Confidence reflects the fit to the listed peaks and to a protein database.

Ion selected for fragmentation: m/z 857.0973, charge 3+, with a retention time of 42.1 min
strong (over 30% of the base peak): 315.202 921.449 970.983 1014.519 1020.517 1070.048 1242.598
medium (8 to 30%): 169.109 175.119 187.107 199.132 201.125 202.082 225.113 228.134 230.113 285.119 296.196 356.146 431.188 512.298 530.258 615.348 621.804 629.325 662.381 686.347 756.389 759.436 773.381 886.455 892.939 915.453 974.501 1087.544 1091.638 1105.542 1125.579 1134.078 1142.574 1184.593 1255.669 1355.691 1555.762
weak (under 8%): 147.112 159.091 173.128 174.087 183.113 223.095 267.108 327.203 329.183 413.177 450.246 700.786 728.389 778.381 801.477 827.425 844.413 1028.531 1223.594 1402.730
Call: NSTQVVVGASDGVIHMFSIDHISR (0.99)
Formula: C110H177N33O36S
Matched intensity: 65%
Bond coverage: 16 of 23
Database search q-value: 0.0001
Neutral mass: 2568.270 Da
Order not shown by the fragments: N1-S2, A9-D11, G12-V13, I19-D20, H21-S23
Matched peaks:
m/z 174.087: a2
m/z 175.119: y1
m/z 202.082: b2
m/z 228.134: int. QV
m/z 230.113: int. TQ
m/z 285.119: b3-H2O
m/z 327.203: int. QVV
m/z 329.183: int. TQV
m/z 413.177: b4-H2O
m/z 431.188: b4
m/z 512.298: y4
m/z 530.258: b5
m/z 621.804: y10^2
m/z 629.325: b6
m/z 728.389: b7
m/z 756.389: y13^2
m/z 827.425: y7
m/z 892.939: y16^2
m/z 915.453: b18^2
m/z 921.449: y17^2
m/z 970.983: y18^2
m/z 974.501: y8
m/z 1020.517: y19^2
m/z 1070.048: y20^2
m/z 1087.544: y9-H2O
m/z 1105.542: y9
m/z 1125.579: y21-NH3^2
m/z 1134.078: y21^2
m/z 1184.593: y22^2
m/z 1242.598: y10
m/z 1355.691: y11

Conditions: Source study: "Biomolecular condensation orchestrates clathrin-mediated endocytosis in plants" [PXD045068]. The sample under study is from Arabidopsis thaliana. Proteolytic enzyme: trypsin. Measured on Q Exactive.